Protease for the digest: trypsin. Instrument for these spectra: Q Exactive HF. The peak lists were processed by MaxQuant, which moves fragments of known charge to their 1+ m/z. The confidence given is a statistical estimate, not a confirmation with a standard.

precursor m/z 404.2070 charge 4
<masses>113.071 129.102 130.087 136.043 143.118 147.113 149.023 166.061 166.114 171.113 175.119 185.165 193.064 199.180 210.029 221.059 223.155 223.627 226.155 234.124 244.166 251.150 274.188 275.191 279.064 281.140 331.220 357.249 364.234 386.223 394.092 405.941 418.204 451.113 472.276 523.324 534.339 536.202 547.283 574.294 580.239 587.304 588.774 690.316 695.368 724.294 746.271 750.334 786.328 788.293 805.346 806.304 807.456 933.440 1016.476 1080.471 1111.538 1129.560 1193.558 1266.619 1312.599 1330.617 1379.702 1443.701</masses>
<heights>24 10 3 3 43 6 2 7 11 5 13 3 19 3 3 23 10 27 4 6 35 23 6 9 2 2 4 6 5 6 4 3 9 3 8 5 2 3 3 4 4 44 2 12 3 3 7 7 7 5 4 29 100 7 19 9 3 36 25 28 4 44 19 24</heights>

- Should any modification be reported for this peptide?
  Yes, it has oxidation on M6.

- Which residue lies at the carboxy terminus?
  Arginine, written R.

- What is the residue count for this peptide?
  Length: 13 residues.

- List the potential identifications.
  GLLHIM[Oxidation]KDEDDRR (confidence 99%)

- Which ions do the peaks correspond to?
  143.118 (a2); 166.114 (y2++); 171.113 (b2); 175.119 (y1); 223.627 (y3++); 281.140 (y4++); 331.220 (y2); 364.234 (LLH internal); 534.339 (b5); 588.774 (y9-NH3++); 690.316 (y5); 805.346 (y6); 933.440 (y7); 1016.476 (y8-CH4SO); 1080.471 (y8); 1129.560 (y9-CH4SO); 1193.558 (y9); 1266.619 (y10-CH4SO); 1312.599 (y10-H2O); 1330.617 (y10); 1379.702 (y11-CH4SO); 1443.701 (y11)

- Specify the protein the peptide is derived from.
  Vacuolar iron transporter family protein (NCAV_0720, A0A2K5AQH0), residues 109 to 121.

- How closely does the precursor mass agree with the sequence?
  The computed m/z is 404.2071; the error is therefore -0.2 ppm.

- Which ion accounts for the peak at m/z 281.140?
  That peak, m/z 281.140, is y4++: the last 4 residues (DDRR), charge 2+.

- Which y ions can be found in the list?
  y1, y2, y3, y4, y5, y6, y7, y8, y9, y10 and y11.